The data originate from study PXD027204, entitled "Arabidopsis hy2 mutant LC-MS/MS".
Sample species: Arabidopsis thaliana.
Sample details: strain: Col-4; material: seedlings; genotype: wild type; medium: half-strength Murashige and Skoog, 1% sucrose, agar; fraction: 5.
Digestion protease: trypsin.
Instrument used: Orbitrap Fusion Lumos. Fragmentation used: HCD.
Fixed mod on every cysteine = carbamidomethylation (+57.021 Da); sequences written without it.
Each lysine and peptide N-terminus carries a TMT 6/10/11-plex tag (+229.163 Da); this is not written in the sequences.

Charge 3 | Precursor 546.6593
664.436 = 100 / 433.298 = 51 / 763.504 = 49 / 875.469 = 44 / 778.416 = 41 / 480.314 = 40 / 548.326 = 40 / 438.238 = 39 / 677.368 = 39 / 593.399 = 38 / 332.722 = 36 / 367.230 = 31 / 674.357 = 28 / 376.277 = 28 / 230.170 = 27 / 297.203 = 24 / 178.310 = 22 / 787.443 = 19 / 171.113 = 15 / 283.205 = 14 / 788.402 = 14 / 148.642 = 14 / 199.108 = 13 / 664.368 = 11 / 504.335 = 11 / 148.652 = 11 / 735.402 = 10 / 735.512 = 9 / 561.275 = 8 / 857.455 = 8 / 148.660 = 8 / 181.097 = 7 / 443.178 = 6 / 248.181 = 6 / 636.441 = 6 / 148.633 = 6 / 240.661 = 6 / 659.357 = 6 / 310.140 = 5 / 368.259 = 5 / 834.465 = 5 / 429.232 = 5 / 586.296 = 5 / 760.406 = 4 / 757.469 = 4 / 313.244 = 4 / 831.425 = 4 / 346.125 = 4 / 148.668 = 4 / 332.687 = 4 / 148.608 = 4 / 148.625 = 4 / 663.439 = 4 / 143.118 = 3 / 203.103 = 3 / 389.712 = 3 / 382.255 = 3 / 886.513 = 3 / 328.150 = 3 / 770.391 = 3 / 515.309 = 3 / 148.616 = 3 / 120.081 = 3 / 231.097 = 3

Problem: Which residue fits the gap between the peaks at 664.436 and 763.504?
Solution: That is a gap of 99.068, so it matches valine (V) (residue mass 99.068).

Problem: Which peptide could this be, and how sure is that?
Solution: HLLAVPTEDGK
Posterior probability: 99%

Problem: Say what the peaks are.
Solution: int. AV-CO = 143.118, int. AV = 171.113, int. PT-H2O = 181.097, int. PT = 199.108, int. TE-CO = 203.103, intact tag = 230.170, int. TE = 231.097, b2^2 = 240.661, b3^2 = 297.203, int. PTE-H2O = 310.140, int. PTE = 328.150, b4^2 = 332.722, int. TED = 346.125, b1 = 367.230, y1 = 376.277, b5^2 = 382.255, y5^2 = 389.712, y6-H2O^2 = 429.232, y2 = 433.298, y6^2 = 438.238, int. PTED = 443.178, b2 = 480.314, y3 = 548.326, b3 = 593.399, a4 = 636.441, y4-H2O = 659.357, b4 = 664.436, y4 = 677.368, a5 = 735.512, y5-H2O = 760.406, b5 = 763.504, y5 = 778.416, y6-H2O = 857.455, y6 = 875.469

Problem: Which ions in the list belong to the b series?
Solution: b1, b2, b3, b4 and b5.

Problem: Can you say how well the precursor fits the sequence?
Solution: By calculation the m/z is 546.6591, which means an error of +0.4 ppm.

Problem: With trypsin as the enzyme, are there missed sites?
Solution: Zero missed sites.

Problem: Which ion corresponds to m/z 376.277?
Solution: That peak, m/z 376.277, is y1: the last residue (K), charge 1+.